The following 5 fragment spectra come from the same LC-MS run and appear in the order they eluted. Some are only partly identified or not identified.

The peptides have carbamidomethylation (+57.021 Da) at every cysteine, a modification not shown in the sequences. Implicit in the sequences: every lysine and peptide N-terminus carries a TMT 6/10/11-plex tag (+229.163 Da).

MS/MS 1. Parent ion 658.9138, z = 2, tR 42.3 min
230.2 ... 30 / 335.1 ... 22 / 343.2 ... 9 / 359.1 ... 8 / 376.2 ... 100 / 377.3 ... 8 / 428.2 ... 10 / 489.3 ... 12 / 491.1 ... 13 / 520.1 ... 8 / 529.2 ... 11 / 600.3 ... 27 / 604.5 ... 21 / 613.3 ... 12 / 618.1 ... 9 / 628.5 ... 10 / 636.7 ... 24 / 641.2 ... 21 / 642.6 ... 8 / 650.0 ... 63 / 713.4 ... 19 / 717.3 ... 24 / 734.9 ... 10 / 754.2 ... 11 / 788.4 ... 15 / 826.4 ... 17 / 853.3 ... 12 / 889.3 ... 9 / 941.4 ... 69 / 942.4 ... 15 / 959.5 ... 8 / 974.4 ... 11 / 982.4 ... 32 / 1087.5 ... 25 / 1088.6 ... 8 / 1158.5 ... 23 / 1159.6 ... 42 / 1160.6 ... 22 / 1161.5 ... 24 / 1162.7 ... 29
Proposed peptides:
1. PTTALLDK | very likely
Calculated mass: 1315.8117 Da; Backbone bonds with an ion: 6 of 7
Peak annotations: y1 at 376.2 | y2 at 491.1 | y3 at 604.5 | y4 at 717.3 | y5 at 788.4 | y6 at 889.3 | b2 at 428.2 | b3 at 529.2 | b4 at 600.3 | b5 at 713.4 | b6 at 826.4 | b7 at 941.4 | y1-NH3 or y4^2+ at 359.1 | parent-H2O^2+ at 650.0 | y1 isotope at 377.3 | b7 isotope at 942.4

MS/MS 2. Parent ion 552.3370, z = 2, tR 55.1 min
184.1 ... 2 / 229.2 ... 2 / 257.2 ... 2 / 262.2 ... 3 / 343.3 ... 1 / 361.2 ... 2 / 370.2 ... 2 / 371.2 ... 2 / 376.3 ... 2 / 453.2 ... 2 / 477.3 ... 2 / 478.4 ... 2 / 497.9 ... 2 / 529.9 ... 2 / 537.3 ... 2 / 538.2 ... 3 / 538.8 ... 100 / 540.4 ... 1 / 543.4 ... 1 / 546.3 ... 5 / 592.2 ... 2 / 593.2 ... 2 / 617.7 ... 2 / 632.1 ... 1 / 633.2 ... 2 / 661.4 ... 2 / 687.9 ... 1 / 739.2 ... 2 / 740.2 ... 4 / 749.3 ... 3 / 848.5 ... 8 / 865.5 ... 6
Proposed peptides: none found

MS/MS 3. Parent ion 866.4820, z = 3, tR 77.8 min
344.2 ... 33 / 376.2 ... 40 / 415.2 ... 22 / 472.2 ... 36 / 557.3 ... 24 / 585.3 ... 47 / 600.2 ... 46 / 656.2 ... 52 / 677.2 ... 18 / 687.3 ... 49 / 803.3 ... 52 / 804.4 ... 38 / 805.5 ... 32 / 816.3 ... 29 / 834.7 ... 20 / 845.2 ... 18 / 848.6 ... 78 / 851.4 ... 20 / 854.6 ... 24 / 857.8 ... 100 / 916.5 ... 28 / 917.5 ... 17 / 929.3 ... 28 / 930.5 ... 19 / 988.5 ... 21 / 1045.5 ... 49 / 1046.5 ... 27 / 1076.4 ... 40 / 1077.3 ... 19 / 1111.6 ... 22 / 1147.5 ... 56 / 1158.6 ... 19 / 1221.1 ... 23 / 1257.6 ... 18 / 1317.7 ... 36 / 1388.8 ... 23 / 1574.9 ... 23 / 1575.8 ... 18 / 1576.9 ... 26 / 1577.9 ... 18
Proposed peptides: unidentified

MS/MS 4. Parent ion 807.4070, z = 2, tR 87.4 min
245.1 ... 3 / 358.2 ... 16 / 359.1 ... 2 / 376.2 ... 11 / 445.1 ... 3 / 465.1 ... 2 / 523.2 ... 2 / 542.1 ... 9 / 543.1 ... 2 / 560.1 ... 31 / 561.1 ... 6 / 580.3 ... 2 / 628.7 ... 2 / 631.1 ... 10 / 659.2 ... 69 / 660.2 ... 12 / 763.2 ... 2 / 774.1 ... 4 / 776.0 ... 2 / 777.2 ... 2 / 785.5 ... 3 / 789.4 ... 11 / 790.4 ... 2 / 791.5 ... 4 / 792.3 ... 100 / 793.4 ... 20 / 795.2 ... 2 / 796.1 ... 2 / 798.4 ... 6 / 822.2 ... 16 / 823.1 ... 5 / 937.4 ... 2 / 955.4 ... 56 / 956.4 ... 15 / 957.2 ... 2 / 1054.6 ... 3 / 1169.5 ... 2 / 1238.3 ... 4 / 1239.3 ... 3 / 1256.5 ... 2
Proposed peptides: not identified

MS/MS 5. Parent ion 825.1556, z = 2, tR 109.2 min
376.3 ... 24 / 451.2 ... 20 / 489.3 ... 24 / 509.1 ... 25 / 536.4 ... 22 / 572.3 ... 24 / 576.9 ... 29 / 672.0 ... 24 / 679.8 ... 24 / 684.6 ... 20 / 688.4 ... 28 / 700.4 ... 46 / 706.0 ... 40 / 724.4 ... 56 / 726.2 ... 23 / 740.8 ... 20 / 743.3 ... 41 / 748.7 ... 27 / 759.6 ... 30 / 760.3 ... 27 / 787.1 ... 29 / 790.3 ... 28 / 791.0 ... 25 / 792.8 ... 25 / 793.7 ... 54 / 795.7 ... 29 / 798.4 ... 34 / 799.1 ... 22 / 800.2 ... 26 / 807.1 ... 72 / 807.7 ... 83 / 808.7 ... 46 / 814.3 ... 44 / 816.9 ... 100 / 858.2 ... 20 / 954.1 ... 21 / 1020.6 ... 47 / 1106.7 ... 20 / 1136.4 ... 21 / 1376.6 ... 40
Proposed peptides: none found

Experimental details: Sampled organism(s): Homo sapiens. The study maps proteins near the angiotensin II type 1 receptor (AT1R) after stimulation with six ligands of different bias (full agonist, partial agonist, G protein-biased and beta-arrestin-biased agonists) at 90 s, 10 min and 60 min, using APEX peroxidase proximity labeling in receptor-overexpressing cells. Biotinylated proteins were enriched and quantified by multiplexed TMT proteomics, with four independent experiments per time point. The sample: material: cells (streptavidin-enriched proximity-labeled proteins); genotype: doxycycline-inducible AT1R-APEX overexpression; extract: biotin-streptavidin enrichment; method: TMT multiplexed labeling, Orbitrap. Enzyme: trypsin. Dissociation method: CID. Fragment masses are of low resolution, good to about 0.5 m/z.